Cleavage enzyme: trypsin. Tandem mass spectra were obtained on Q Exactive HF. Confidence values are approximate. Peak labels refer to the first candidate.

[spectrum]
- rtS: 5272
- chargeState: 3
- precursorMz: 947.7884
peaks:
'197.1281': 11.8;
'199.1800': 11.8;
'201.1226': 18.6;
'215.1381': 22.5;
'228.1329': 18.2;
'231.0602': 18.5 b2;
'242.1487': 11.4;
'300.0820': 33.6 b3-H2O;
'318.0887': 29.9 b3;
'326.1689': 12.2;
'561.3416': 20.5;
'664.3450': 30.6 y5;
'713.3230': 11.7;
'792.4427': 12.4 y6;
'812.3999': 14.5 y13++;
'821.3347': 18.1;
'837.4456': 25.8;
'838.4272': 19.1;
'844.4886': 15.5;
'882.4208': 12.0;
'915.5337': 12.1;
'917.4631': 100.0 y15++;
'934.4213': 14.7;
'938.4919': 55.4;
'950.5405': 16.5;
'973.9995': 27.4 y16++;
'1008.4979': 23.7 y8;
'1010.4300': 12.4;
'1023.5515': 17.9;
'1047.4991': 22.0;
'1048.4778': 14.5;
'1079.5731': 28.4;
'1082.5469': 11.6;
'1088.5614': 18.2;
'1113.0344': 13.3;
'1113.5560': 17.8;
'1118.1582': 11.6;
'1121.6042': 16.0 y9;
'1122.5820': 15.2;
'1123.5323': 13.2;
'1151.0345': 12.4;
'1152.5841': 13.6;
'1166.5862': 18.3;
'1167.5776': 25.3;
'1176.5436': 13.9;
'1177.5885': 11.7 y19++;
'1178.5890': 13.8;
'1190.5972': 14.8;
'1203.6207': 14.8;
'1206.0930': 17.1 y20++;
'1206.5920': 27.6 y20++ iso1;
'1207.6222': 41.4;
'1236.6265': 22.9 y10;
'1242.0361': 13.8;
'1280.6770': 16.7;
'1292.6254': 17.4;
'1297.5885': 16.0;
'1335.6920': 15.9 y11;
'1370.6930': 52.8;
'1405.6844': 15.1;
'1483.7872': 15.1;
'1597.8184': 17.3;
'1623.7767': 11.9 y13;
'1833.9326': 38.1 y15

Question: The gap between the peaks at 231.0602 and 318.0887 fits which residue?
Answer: They sit 87.0285 apart, and that matches serine (S) (residue mass 87.0320).

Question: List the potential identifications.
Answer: DDSIGEMFLPLC[+57.0215]QVDLSEKPSFWK
Confidence: 0.99
Competing matches: n/a

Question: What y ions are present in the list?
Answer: y5, y6, y8, y9, y10, y11, y13, y15, y16, y19 and y20.

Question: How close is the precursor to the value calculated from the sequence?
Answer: The calculated value is m/z 947.7873, and the resulting error is +1.1 ppm.

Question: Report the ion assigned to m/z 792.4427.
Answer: The annotation at m/z 792.4427 is y6, which stands for the last 6 residues (KPSFWK), charge 1+.